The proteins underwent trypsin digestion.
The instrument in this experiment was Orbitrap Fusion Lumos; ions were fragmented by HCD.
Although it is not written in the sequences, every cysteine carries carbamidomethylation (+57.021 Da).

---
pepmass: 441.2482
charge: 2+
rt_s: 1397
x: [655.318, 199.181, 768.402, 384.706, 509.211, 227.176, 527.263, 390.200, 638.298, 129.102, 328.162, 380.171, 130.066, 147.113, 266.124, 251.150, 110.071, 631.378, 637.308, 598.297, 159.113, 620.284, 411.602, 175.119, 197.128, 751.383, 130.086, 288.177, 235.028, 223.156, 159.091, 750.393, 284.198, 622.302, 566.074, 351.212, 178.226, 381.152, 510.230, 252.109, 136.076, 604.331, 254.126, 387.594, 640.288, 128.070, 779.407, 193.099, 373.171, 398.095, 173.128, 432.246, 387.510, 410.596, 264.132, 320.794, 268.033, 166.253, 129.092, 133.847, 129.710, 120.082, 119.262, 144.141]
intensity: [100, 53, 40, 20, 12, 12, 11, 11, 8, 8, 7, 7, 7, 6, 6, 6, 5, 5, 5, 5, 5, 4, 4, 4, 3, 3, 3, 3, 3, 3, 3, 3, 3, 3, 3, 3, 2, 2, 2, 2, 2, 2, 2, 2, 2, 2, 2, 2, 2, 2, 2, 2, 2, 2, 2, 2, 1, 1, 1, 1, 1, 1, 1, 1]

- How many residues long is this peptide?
  A total of 8 residues.

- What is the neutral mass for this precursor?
  Neutral mass: 880.482 Da; formula: (m/z − 1.00728) × 2.

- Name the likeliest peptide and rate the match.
  - ILGAHNEK 0.99

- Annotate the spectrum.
  110.071 H immonium, 129.102 y1-H2O, 130.086 y1-NH3, 147.113 y1, 199.181 a2, 227.176 b2, 252.109 internal HN, 264.132 y4 2+, 266.124 internal GAH, 284.198 b3, 328.162 y6 2+, 373.171 y3-NH3, 380.171 internal GAHN, 381.152 internal HNE, 384.706 y7 2+, 390.200 y3, 432.246 p-H2O 2+, 510.230 y4-NH3, 527.263 y4, 598.297 y5, 637.308 y6-H2O, 638.298 y6-NH3, 655.318 y6, 750.393 y7-H2O, 751.383 y7-NH3, 768.402 y7

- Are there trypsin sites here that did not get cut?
  No, none.

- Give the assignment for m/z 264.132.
  mz=264.132; ion=y4 2+; description=the last 4 residues (HNEK), charge 2+

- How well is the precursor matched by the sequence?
  From the calculated m/z, 441.2456, an error of +5.9 ppm follows.

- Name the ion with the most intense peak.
  It is y6 at m/z 655.318: the last 6 residues (GAHNEK), charge 1+.